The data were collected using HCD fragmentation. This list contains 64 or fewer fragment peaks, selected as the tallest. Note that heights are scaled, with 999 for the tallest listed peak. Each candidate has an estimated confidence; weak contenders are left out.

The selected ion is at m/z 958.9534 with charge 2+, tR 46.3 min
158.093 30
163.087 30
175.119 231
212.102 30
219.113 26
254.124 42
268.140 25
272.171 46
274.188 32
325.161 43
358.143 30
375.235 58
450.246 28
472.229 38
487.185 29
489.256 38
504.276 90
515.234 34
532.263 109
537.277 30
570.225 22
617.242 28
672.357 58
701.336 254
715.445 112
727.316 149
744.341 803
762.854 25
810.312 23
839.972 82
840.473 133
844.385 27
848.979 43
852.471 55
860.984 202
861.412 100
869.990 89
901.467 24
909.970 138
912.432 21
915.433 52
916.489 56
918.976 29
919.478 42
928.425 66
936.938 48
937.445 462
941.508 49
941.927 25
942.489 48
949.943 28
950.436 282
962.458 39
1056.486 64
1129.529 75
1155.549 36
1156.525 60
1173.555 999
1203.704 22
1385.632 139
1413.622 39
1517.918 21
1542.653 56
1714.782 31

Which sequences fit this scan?
[Carbamyl]-FANRPDPNTPMEETVR (confidence 0.99)

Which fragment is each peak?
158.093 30 y1-17
163.087 30 a1
175.119 231 y1
212.102 30 internal-PN
219.113 26 ?
254.124 42 ?
268.140 25 ?
272.171 46 ?
274.188 32 y2
325.161 43 ?
358.143 30 internal-PME
375.235 58 y3
450.246 28 ?
472.229 38 ?
487.185 29 internal-PMEE
489.256 38 ?
504.276 90 y4
515.234 34 b4-17
532.263 109 b4
537.277 30 ?
570.225 22 ?
617.242 28 ?
672.357 58 ?
701.336 254 ?
715.445 112 ?
727.316 149 b6-17
744.341 803 b6
762.854 25 y13-17^2
810.312 23 ?
839.972 82 ?
840.473 133 ?
844.385 27 y7-17
848.979 43 ?
852.471 55 ?
860.984 202 ?
861.412 100 y7
869.990 89 ?
901.467 24 ?
909.970 138 ?
912.432 21 ?
915.433 52 ?
916.489 56 ?
918.976 29 ?
919.478 42 ?
928.425 66 ?
936.938 48 ?
937.445 462 ?
941.508 49 ?
941.927 25 ?
942.489 48 ?
949.943 28 precursor-18^2
950.436 282 precursor-17^2
962.458 39 y8
1056.486 64 b9
1129.529 75 ?
1155.549 36 y10-18
1156.525 60 y10-17
1173.555 999 y10
1203.704 22 ?
1385.632 139 y12
1413.622 39 b12
1517.918 21 ?
1542.653 56 b13
1714.782 31 ?

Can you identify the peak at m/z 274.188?
The identity of the m/z 274.188 peak is y2: the last 2 residues (VR), charge 1+.